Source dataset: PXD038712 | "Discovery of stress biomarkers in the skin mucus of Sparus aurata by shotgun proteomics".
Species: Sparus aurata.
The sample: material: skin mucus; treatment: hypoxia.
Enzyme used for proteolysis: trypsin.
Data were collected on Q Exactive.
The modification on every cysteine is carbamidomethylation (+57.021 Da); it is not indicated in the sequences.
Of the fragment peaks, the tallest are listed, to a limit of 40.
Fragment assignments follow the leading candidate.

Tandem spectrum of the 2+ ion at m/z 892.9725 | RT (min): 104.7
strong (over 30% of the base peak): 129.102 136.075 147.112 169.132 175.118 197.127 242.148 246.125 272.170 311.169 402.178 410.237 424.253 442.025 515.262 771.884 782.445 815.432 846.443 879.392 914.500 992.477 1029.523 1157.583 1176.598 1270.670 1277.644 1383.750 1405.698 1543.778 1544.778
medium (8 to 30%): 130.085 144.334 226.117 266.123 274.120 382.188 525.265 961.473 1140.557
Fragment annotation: {"y1": 175.118, "b2": 242.148, "y2": 272.170, "b3": 402.178, "b4": 515.262, "y8": 815.432, "y9": 914.500, "y10": 1029.523, "y11-NH3": 1140.557, "y11": 1157.583, "y12": 1270.670, "y13": 1383.750, "y14": 1543.778, "y14 isotope": 1544.778}
Best candidate: IQCILQDVGSNIATPR (99%)
Modified residues: only the fixed ones
Formula: C75H129N23O25S
Calculated mass: 1783.9251 Da
Matched intensity: 42%
Species: Sparus aurata
Precursor neutral mass: 1783.930 Da
Order not shown by the fragments: I1-Q2, G9-T14